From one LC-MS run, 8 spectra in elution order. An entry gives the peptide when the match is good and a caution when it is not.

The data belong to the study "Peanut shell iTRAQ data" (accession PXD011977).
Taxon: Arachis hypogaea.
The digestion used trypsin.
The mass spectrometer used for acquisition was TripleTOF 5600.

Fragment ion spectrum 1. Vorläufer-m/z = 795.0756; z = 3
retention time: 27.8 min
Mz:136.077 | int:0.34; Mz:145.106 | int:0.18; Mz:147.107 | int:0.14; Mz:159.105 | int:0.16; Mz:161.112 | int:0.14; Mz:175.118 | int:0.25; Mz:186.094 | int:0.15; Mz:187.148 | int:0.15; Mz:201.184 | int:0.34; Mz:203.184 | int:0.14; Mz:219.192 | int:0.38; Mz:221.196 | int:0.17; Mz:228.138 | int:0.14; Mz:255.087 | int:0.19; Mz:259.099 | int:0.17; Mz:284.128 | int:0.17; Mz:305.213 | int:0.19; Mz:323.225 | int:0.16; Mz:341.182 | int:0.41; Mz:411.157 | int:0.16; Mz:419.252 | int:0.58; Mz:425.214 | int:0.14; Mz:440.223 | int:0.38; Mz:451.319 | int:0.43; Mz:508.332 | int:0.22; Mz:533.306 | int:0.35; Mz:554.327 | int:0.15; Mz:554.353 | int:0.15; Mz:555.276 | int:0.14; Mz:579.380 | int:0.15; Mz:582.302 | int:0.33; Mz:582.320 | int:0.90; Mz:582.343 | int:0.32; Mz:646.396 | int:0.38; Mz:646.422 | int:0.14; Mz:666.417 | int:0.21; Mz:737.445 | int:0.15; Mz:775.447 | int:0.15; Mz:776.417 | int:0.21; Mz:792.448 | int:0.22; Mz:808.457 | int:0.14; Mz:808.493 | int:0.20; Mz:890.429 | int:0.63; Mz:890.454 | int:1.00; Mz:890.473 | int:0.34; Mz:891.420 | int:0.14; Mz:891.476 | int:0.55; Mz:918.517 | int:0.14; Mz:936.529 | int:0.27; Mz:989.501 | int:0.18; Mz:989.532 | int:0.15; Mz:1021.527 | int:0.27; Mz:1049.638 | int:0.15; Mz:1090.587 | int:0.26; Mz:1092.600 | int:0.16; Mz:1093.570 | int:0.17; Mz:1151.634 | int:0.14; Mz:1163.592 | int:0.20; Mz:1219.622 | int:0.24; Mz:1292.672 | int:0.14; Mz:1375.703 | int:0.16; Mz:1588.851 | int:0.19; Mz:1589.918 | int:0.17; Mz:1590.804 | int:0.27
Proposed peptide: (itraq8)-NYPLNDAAETVN(deam)EIGSTIR via the M+1 peak [0.90]
Chemical formula: C95[13C]7H164N27[15N]O37; Calculated monoisotopic mass: 2381.2017 Da
Ion assignments:
890.454  y8
582.320  b2
419.252  b1
646.396  y6
533.306  y5
136.077  Y immonium
1021.527  b6
1090.587  y10
175.118  y1
1219.622  y11
792.448  b4
1163.592  b8
305.213  whole tag
1375.703  b10-18
554.327  a2
989.532  y9

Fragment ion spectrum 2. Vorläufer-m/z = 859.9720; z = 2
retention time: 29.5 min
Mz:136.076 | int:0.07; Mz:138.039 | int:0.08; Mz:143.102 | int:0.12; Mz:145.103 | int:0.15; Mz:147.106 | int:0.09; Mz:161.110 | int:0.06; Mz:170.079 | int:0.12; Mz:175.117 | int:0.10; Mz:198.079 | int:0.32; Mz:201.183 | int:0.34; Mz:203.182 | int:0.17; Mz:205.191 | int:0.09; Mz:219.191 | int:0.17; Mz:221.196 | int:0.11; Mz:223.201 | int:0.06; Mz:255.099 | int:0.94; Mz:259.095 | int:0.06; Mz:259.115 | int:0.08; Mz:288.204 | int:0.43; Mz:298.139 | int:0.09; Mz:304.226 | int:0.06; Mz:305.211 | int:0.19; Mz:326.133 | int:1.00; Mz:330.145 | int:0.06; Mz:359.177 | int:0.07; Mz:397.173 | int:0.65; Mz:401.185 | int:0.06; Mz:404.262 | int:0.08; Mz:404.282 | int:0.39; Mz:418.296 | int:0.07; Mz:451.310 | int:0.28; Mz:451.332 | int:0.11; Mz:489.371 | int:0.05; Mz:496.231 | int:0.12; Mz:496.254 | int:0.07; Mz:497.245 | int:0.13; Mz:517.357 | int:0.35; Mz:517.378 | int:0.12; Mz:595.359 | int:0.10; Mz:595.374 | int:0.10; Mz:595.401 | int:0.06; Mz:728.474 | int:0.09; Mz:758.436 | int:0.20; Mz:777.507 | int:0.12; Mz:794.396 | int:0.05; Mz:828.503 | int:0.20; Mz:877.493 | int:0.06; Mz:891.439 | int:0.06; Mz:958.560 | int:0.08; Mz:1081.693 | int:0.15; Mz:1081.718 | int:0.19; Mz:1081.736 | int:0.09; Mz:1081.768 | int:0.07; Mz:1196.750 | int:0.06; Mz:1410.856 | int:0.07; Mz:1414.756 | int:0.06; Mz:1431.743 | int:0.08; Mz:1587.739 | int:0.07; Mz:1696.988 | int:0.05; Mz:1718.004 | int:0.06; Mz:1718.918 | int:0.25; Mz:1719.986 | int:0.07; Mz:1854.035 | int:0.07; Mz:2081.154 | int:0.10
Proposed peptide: (itraq8)-LGADDN(deam)AQLLDIR [0.25]
Ion assignments:
288.204  y2
1718.918  p
828.503  y7
175.117  y1
1431.743  b11
418.296  b1
891.439  b6

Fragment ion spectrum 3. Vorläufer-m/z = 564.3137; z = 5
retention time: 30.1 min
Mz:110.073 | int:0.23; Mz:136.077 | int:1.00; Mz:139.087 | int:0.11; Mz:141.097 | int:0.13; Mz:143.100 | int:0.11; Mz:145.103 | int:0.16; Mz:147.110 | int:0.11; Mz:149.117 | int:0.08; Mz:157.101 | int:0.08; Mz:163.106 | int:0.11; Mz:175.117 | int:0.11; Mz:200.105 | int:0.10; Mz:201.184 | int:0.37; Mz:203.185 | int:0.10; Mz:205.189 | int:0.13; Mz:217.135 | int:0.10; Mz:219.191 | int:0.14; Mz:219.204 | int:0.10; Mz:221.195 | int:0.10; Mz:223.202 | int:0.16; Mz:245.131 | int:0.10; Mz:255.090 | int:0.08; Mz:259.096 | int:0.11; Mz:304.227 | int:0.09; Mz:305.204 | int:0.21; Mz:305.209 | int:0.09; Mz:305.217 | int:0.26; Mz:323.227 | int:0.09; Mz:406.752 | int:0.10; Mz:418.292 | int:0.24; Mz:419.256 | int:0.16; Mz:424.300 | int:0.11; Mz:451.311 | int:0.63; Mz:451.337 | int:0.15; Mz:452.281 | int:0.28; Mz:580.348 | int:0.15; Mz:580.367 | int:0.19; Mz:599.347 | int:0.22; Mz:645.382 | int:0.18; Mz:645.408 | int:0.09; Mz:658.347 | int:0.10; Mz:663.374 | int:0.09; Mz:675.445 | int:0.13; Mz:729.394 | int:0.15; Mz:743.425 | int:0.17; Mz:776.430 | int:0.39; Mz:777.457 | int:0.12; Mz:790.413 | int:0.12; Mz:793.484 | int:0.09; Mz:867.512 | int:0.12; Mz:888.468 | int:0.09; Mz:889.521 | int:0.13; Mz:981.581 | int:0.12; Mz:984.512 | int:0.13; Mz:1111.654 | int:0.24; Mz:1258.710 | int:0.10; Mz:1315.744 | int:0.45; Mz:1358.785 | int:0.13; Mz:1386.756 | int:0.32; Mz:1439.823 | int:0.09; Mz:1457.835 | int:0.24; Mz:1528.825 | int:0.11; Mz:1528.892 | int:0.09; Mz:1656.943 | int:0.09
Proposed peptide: K(itraq8)LEHLGEFGAAAAGAYALYEK(itraq8) [0.85]; else (itraq8)-KLEHLGEFGAAAAGAYALYEK(itraq8) [0.10]
Localization is not certain.
Chemical formula: C116[13C]14H201N31[15N]2O36; Calculated monoisotopic mass: 2816.5322 Da; Precursor error: -0.0 ppm
Ion assignments under the best match:
136.077  Y immonium
451.311  y1
1315.744  b9
1386.756  b10
1111.654  b7
110.073  H immonium
580.367  y2
743.425  y3
729.394  b11^2
675.445  b3
1358.785  a10
1528.825  b12
1258.710  b8
200.105  int GAA
406.752  b4^2
1439.823  b11-18

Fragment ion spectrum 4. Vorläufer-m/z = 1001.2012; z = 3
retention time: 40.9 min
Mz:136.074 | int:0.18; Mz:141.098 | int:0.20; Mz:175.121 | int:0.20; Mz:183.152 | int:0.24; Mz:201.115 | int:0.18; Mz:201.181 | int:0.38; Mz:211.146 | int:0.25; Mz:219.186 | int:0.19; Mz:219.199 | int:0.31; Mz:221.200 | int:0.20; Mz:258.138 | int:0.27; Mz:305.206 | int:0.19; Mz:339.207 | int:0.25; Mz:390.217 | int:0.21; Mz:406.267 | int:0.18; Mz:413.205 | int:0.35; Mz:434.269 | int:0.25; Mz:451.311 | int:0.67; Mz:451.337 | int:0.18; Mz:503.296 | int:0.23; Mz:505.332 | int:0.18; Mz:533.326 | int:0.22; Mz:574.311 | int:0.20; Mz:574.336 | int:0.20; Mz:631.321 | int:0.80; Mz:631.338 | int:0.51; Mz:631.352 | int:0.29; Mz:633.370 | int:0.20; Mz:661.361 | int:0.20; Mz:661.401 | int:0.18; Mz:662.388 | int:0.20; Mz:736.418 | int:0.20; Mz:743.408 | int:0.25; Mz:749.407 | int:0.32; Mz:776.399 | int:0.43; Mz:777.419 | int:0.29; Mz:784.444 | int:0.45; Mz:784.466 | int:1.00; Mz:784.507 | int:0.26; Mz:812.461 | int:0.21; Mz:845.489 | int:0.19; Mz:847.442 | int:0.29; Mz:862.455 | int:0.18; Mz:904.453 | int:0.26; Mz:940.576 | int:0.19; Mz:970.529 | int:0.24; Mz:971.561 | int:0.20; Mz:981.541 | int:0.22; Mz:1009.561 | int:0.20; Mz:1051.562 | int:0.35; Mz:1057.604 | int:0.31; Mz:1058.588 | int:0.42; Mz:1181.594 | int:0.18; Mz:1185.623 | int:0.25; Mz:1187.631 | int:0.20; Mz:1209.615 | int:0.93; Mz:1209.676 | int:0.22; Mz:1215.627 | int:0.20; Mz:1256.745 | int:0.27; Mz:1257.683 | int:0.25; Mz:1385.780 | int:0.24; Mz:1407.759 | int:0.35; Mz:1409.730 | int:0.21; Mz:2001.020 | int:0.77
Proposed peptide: (itraq8)-EVQN(deam)AGFSAPTPIQAQSWPIALQSR [0.85]; else (itraq8)-EVQ(deam)NAGFSAPTPIQAQSWPIALQSR [0.10]
Localization is not certain.
Chemical formula: C127[13C]7H209N36[15N]O41; Calculated monoisotopic mass: 3000.5612 Da; Precursor error: +6.9 ppm; Organism: Arachis hypogaea
Ion assignments under the best match:
784.466  y7
1209.615  b9
776.399  b4
749.407  y13^2
847.442  b5
904.453  b6
1185.623  y10
970.529  y8
503.296  y4
533.326  b2
390.217  y3
175.121  y1
574.336  y5
406.267  a1
505.332  a2

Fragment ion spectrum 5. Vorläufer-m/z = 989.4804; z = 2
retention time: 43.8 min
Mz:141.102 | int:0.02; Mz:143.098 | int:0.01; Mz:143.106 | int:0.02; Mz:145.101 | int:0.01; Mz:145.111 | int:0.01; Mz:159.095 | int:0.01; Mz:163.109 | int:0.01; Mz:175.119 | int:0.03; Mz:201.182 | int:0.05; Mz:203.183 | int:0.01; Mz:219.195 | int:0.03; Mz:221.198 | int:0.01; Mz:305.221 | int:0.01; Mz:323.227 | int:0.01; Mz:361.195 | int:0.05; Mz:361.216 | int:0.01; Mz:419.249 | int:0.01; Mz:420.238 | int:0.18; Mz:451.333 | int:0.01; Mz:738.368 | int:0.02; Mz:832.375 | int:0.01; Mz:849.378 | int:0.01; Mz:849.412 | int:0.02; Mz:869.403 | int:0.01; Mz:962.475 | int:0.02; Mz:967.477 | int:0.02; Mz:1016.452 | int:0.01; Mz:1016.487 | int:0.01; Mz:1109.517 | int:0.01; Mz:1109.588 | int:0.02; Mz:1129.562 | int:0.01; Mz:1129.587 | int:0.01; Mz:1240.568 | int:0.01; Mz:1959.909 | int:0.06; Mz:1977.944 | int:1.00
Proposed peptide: (itraq8)-N(deam)GFNMFLGNSTEWR [0.98]
Chemical formula: C81[13C]7H128N23[15N]O26S; Calculated monoisotopic mass: 1976.9358 Da; Precursor error: +5.3 ppm; Organism: Arachis hypogaea
Ion assignments:
1977.944  p
420.238  b1
361.195  y2
175.119  y1
962.475  y8
738.368  b4
849.378  y7
869.403  b5
1240.568  y10
1109.517  y9
1016.487  b6
1129.562  b7

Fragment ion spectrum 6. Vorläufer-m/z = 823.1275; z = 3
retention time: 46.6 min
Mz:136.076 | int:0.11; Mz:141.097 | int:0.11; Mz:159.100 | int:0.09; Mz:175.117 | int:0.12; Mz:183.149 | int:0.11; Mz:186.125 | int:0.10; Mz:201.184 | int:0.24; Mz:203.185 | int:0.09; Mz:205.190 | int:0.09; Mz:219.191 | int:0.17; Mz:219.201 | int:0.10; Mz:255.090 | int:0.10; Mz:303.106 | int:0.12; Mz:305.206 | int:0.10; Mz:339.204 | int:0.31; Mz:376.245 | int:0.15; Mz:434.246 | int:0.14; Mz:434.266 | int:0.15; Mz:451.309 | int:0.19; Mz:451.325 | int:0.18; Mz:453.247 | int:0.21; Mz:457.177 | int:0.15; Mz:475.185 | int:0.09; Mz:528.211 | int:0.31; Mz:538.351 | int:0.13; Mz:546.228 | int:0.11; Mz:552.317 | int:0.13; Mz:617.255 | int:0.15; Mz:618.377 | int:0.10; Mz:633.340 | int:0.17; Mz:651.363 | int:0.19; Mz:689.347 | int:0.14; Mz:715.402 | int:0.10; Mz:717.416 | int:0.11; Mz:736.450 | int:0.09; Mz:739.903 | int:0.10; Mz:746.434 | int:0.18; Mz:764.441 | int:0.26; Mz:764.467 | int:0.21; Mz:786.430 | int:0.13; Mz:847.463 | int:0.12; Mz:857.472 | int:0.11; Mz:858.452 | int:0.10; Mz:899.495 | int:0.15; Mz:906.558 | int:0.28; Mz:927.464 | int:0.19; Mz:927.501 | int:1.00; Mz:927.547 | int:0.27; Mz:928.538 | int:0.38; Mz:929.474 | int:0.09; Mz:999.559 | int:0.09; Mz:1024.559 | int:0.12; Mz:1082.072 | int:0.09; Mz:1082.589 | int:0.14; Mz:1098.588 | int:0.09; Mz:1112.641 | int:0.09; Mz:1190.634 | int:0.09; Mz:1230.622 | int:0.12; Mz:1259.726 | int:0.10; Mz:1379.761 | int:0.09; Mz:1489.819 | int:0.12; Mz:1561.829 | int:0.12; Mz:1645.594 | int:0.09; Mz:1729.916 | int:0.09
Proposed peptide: unknown

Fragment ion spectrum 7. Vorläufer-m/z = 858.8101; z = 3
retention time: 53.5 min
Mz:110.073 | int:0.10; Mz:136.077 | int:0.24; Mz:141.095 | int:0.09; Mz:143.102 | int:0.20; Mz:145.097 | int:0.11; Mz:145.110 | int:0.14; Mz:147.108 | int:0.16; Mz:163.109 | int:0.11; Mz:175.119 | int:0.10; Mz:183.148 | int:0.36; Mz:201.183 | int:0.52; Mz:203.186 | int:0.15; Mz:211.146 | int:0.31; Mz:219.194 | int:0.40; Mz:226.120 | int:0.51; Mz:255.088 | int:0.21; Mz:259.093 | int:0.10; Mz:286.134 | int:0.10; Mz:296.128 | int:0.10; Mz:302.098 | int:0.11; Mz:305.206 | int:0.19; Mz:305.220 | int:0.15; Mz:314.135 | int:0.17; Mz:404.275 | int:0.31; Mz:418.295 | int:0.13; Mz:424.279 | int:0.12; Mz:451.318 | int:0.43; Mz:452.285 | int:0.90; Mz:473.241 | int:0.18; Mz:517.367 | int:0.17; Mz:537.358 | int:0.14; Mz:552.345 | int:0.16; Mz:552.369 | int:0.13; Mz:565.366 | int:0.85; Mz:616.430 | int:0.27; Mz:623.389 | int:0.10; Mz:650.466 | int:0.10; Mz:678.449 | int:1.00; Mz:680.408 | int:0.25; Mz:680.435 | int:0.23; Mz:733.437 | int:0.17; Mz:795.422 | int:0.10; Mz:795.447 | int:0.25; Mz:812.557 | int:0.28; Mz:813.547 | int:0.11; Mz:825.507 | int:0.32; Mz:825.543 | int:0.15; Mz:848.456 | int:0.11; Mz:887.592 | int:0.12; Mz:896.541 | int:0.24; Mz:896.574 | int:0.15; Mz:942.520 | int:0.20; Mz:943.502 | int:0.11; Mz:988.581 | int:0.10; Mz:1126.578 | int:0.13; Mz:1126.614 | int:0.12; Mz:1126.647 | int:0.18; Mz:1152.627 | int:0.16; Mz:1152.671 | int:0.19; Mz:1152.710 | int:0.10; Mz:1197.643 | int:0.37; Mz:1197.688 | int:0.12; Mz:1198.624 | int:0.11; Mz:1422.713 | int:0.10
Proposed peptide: (itraq8)-FLIFAN(deam)DAPQPLFDGATK(itraq8) [0.95]
Chemical formula: C107[13C]14H184N26[15N]2O33; Calculated monoisotopic mass: 2573.3991 Da; Precursor error: +3.6 ppm
Ion assignments:
678.449  b3
452.285  b1
565.366  b2
451.318  y1
1197.643  b8
825.507  b4
795.447  y5
896.541  b5
680.435  y4
942.520  y6
1152.671  y8
473.241  int PLFD
552.369  y2
1126.614  b7
424.279  a1
302.098  int AN(deam)D
650.466  a3

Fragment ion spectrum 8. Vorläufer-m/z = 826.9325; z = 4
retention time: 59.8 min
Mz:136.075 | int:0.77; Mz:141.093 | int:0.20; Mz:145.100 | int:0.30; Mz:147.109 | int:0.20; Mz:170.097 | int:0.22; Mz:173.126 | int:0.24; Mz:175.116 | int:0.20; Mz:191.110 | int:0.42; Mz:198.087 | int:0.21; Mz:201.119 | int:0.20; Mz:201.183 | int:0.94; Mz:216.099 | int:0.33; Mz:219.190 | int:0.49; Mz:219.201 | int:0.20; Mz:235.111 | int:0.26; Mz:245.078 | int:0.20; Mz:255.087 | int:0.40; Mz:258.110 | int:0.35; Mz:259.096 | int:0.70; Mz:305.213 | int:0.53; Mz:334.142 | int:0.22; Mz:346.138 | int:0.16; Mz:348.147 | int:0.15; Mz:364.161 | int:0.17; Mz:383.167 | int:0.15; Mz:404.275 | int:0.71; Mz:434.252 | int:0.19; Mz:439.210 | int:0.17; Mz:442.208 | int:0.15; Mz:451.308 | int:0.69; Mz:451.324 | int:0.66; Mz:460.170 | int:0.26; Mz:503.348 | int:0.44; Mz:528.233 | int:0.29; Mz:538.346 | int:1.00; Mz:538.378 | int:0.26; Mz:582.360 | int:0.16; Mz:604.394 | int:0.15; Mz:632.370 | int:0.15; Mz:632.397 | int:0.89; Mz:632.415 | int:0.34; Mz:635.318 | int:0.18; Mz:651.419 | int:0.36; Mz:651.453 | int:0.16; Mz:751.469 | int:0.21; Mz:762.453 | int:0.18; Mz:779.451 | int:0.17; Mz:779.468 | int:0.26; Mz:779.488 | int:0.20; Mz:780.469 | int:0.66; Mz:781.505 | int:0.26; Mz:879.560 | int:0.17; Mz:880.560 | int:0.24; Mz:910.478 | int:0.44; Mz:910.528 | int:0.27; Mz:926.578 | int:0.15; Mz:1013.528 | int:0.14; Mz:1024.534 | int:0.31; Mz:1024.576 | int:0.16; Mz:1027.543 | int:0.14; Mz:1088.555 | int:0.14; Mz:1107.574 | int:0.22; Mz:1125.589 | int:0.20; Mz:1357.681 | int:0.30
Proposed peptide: (itraq8)-VVEFMNTYSISQEDFDTIVELSK(itraq8) via the M+2 peak [0.85]
Chemical formula: C134[13C]14H232N32[15N]2O48S; Calculated monoisotopic mass: 3301.6889 Da
Ion assignments:
538.346  y2
632.397  b3
136.075  Y immonium
404.275  b1
451.324  y1
780.469  y4
305.213  whole tag
503.348  b2
1024.534  b6
1357.681  b9-18
779.468  b4
880.560  y5 iso1
1107.574  b7-18
751.469  a4
1125.589  b7
762.453  y4-18
879.560  y5
604.394  a3